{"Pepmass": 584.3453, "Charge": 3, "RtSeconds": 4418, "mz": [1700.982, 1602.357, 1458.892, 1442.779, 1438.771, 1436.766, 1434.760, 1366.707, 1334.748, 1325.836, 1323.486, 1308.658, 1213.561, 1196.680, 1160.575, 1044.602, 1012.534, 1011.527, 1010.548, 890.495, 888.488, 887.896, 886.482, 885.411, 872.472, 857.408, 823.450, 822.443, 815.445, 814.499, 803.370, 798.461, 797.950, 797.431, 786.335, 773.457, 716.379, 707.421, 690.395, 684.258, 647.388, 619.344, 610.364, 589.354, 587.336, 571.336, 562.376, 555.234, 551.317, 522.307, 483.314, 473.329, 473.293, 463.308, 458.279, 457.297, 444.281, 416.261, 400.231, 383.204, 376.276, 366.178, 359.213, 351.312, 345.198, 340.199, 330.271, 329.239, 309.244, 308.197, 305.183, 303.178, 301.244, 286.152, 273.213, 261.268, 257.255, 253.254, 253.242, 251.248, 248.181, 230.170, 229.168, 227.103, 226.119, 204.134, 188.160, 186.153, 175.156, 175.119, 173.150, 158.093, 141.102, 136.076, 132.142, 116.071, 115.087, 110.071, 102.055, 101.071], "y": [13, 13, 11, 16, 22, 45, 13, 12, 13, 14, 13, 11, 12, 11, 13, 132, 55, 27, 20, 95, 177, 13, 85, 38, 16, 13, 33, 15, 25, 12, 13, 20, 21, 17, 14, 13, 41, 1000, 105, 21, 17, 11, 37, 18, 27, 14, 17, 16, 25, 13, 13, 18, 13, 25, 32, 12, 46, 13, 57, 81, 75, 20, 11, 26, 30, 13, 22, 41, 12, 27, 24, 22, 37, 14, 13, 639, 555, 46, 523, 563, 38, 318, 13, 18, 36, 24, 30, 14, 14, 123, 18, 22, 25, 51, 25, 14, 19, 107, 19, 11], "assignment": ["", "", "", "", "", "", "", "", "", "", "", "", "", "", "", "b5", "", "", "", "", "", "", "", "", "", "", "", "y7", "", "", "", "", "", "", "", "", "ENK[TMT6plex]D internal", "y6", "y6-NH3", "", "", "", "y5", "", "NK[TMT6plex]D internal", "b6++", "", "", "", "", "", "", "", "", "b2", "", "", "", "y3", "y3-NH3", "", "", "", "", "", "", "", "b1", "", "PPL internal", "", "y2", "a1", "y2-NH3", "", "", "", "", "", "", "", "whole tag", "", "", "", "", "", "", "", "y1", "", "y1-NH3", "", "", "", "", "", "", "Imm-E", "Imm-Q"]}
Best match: [TMT6plex]-VENK[TMT6plex]DPPLPQR
Probability correct: 99%
Chemical formula: C72[13C]8H133N19[15N]2O22; Matched intensity: 34%; Backbone bonds with an ion: 8 of 10; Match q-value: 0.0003; Precursor neutral mass: 1750.014 Da; Order taken from the database: N3-K4, P7-L8

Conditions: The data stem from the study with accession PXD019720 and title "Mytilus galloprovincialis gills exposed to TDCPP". In terms of species, the sample is from Mytilus galloprovincialis. The digest was prepared with trypsin. Spectra were acquired on LTQ Orbitrap Elite.